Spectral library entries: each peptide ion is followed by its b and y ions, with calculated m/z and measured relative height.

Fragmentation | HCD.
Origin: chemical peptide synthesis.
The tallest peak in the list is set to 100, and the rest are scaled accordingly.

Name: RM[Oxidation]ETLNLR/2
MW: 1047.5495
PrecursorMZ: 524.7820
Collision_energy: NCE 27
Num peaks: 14
175.119 100 y1+
288.203 7 y2+
304.144 7 b2+
381.184 9 b6++
433.186 25 b3+
437.726 7 b7++
515.330 9 y4+
534.234 14 b4+
616.378 41 y5+
647.318 18 b5+
745.420 18 y6+
761.361 41 b6+
874.445 34 b7+
892.456 25 y7+

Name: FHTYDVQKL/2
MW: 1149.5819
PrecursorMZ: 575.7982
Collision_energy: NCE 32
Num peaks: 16
132.102 3 y1+
260.197 39 y2+
285.135 100 b2+
386.182 19 b3+
388.255 6 y3+
487.324 7 y4+
502.264 18 y8++
510.251 4 b8++
549.246 2 b4+
602.351 3 y5+
664.273 26 b5+
763.341 25 b6+
765.414 7 y6+
866.462 31 y7+
891.400 16 b7+
1003.521 2 y8+

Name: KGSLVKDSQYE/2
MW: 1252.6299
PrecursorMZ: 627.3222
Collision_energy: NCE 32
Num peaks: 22
148.060 36 y1+
186.124 18 b2+
273.156 9 b3+
311.124 100 y2+
364.719 3 b7++
386.240 20 b4+
408.235 8 b8++
439.182 3 y3+
472.264 13 b9++
485.308 67 b5+
526.214 2 y4+
553.796 26 b10++
613.403 21 b6+
728.430 15 b7+
769.336 36 y6+
815.462 16 b8+
868.405 19 y7+
943.521 55 b9+
981.489 8 y8+
1068.521 12 y9+
1106.584 6 b10+
1125.542 31 y10+

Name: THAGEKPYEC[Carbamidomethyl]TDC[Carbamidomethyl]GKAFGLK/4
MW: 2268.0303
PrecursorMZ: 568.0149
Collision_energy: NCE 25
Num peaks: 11
147.113 5 y1+
239.114 32 b2+
310.151 5 b3+
440.739 16 y8++
549.250 16 y14+++
628.792 5 y11++
653.969 16 y17+++
677.648 100 y18+++
695.291 11 b12++
708.316 5 b19+++
823.371 11 y14++

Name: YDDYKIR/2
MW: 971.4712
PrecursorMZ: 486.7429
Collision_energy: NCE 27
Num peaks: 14
175.119 18 y1+
279.098 42 b2+
288.203 20 y2+
290.184 19 y4++
347.698 56 y5++
394.124 38 b3+
405.211 67 y6++
416.298 32 y3+
557.188 3 b4+
579.361 53 y4+
685.283 2 b5+
694.388 100 y5+
798.367 5 b6+
809.415 86 y6+